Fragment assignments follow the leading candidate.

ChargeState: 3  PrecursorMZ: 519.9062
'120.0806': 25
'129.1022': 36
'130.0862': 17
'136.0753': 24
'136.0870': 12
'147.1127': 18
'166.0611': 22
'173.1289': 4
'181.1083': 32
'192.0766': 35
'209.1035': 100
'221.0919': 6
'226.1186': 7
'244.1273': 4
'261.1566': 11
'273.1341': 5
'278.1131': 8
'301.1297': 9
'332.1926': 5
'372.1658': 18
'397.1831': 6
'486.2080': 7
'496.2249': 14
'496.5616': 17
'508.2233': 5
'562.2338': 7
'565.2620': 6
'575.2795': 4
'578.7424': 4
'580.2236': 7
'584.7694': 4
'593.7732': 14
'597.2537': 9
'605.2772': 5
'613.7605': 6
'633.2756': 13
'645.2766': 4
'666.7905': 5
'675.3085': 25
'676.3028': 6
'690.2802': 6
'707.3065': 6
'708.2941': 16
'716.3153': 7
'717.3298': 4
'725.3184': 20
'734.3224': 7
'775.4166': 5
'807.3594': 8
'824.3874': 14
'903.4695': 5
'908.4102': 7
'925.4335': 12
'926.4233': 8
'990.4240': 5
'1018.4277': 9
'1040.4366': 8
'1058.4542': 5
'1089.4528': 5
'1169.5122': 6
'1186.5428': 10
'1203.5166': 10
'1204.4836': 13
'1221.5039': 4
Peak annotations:
120.0806	imm. F
129.1022	y1-H2O
130.0862	y1-NH3
136.0753	imm. Y
147.1127	y1
181.1083	a2
209.1035	b2
221.0919	internal YG
244.1273	y2-NH3
261.1566	y2
273.1341	internal HY-CO
278.1131	internal YGG
301.1297	internal HY
332.1926	y3
372.1658	b3
486.2080	b5
496.2249	y13^3
496.5616	y13^3 13C
565.2620	y10^2
580.2236	y5-NH3
584.7694	y11-H2O^2
593.7732	y11^2
597.2537	y5
605.2772	a6
613.7605	b11^2
633.2756	b6
666.7905	y12-NH3^2
675.3085	y12^2
707.3065	y6-H2O
708.2941	y6-NH3
716.3153	b7-H2O
725.3184	y6
734.3224	b7
807.3594	y7-NH3
824.3874	y7
908.4102	y8-NH3
925.4335	y8
1058.4542	b10-NH3
1169.5122	y11-NH3
1186.5428	y11
Best candidate: AHYGGFTVQNEANK, carrying a sodium ion in place of a proton (+21.982 Da) at an undetermined site - probable

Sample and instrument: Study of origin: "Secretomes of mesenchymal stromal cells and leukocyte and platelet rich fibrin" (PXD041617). Sample from Homo sapiens. Recorded for this sample: material: L-PRF conditioned medium; extract: conditioned medium, 3 kDa ultrafiltration. Proteins were cut into peptides with trypsin. Spectra were acquired by HCD fragmentation; the instrument was LTQ Orbitrap Elite.